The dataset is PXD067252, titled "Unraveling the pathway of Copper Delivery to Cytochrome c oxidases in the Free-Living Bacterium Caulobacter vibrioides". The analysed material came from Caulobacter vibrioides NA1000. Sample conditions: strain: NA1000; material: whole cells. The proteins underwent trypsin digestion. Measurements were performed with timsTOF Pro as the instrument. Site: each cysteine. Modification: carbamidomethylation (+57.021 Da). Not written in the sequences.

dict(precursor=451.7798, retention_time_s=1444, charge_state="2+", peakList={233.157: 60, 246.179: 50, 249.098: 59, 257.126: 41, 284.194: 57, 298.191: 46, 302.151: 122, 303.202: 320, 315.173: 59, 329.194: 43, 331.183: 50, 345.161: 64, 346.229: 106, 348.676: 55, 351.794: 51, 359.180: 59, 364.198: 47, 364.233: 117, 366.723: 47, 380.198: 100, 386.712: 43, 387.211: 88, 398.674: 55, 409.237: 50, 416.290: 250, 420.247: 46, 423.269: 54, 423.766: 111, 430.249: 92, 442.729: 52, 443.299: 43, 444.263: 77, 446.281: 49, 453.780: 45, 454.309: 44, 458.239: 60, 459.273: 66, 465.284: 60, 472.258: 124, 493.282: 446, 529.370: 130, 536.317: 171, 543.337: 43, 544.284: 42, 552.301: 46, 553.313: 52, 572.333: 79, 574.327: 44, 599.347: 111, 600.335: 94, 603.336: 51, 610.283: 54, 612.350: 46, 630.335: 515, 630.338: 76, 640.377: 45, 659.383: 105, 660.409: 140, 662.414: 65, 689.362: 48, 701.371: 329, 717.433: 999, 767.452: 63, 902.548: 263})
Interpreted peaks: 246.179 = y_2 +VK | 303.202 = y_3 +G | 416.290 = y_4 +I | 529.370 = y_5 +L | 660.409 = y_6 +M | 717.433 = y_7 +G | 423.269 = y_8++ +K | 329.194 = b_7++ | 902.548 = precursor | 284.194 = int(LIG) | 302.151 = int(GML) | 430.249 = int(KGML)
Putative IDs: {"GKGMLIGVK": "99%"}
PTMs: none
Elemental formula: C40H75N11O10S
Explained intensity: 36%
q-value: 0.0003
Protein's organism: Caulobacter vibrioides
Measured neutral mass: 901.545 Da
Residues the ladder does not order: V8-K9